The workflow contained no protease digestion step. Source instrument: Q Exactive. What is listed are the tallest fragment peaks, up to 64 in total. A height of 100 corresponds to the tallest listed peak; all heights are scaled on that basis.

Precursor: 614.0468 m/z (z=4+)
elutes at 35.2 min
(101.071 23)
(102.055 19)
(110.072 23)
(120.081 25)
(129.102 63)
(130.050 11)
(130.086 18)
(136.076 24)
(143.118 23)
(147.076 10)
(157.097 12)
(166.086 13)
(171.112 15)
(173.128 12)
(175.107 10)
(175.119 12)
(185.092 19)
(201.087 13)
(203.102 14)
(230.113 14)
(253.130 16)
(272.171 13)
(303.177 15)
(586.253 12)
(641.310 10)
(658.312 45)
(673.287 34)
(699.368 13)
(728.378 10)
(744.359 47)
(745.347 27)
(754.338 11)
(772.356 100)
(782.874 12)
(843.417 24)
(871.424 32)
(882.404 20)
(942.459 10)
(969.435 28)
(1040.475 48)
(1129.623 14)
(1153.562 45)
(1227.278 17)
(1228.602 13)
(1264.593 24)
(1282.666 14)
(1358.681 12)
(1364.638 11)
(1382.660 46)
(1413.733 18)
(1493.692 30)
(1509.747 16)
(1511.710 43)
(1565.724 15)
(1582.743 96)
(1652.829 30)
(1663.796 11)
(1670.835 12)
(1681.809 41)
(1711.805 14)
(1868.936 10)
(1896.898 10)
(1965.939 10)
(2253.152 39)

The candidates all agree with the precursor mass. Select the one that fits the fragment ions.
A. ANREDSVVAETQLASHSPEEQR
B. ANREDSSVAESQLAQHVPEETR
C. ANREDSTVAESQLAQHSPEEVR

A fits best.

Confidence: confident, 99%
Peak identities: 175.119 y(1) | 303.177 y(2) | 658.312 y(5) | 745.347 y(6) | 882.404 y(7) | 969.435 y(8) | 1040.475 y(9) | 1153.562 y(10) | 641.310 y(11)++ | 1382.660 y(12) | 1511.710 y(13) | 1582.743 y(14) | 1681.809 y(15) | 586.253 b(5) | 673.287 b(6) | 772.356 b(7) | 871.424 b(8) | 942.459 b(9) | 1264.593 y(11)-NH3 | 1364.638 y(12)-H2O | 1493.692 y(13)-H2O | 1565.724 y(14)-NH3 | 782.874 y(14)-H2O++ | 1663.796 y(15)-H2O | 754.338 b(7)-H2O | 744.359 a(7) | 143.118 internal VA-CO | 157.097 internal SP-CO | 171.112 internal VA | 185.092 internal SP | 201.087 internal AE | 230.113 internal TQ | 101.071 imm(Q) | 102.055 imm(E) | 110.072 imm(H)